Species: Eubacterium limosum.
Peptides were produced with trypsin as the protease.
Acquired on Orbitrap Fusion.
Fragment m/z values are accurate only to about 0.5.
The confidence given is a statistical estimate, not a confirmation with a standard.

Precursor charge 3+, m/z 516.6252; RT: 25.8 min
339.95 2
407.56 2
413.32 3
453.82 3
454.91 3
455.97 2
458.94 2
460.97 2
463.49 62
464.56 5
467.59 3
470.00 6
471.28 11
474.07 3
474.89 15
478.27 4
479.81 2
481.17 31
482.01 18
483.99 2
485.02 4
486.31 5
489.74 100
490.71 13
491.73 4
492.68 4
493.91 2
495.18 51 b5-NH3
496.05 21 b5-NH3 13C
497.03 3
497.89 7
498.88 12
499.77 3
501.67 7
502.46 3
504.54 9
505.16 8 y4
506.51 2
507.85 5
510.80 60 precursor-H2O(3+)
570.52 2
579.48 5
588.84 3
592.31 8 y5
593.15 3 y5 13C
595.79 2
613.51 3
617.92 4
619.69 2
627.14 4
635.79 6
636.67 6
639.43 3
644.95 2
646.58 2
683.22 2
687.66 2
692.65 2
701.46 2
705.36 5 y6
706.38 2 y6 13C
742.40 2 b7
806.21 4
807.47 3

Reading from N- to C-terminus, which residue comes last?
K = lysine.

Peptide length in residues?
The peptide is 14 residues long.

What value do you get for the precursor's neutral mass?
Result 1546.854 Da; calc: (m/z − 1.00728) × 3.

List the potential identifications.
GRLKGTETLSNLMK, 99%

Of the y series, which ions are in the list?
y4, y5 and y6.